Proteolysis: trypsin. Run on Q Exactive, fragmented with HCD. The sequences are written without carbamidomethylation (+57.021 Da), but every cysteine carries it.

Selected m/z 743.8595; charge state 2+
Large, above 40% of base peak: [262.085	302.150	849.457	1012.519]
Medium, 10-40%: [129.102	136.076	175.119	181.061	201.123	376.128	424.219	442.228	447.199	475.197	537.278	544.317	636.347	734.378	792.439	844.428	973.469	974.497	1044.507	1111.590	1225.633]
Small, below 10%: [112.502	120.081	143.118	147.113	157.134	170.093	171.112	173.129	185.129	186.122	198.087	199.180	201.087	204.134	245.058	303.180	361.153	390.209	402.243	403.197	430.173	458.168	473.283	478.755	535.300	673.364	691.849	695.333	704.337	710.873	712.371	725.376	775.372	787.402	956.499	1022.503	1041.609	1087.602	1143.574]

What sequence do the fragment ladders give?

Precursor m/z 743.8595, charge 2+, neutral mass 1485.704 Da.

With water plus a proton (19.018) as the starting point, the y ladder from the C-terminus reads:
y1 175.119: +156.101 = R
y2 303.180: +128.061 = Q
y3 390.209: +87.029 = S
y4 537.278: +147.069 = F
y5 636.347: +99.069 = V
y? 792.439: +156.092 = a gap, perhaps R, or G + V
y? 849.457: +57.018 = G
y? 1012.519: +163.062 = Y
y? 1111.590: +99.071 = V
y? 1225.633: +114.043 = N
Subtract the last y ion from the whole peptide (MH+): 261.08 = a gap, perhaps C(+57.02) + T, or M(+15.99) + N

b series, reading in from the N-terminus, initial value a proton (1.007):
b2 262.085: +261.078 = a gap, perhaps C(+57.02) + T, or M(+15.99) + N
b3 376.128: +114.043 = N
b4 475.197: +99.069 = V

These singly charged ions give only part of the sequence: <gap 261.078>NVYG<gap 156.092>VFSQR.

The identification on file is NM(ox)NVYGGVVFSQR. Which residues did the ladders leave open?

NM(ox) weighs 261.078, for the gap of 261.078.
GV weighs 156.090, for the gap of 156.092.
Peptide mass: 1485.703 Da (calculated).

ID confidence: 0.99
Assigned peaks: y1 = 175.12, y2 = 303.18, y3 = 390.21, y4 = 537.28, y5 = 636.35, y7 = 792.44, y8 = 849.46, y9 = 1012.52, y10 = 1111.59, y11 = 1225.63, b2 = 262.09, b3 = 376.13, b4 = 475.20, b2-CH4SO = 198.09, b2-NH3 = 245.06, b4-NH3 = 458.17, a4 = 447.20, internal-M(ox)NV = 361.15, immonium F = 120.08, immonium Y = 136.08
Looks chimeric with: VTINKDTTTIVAEGNEAAVGAR (3+), giving b2 = 201.12, y4 = 402.24, y5 = 473.28, y6 = 544.32, y7 = 673.36, y8 = 787.40, y9 = 844.43, y10 = 973.47, y11 = 1044.51, b10 = 1087.60, y12 = 1143.57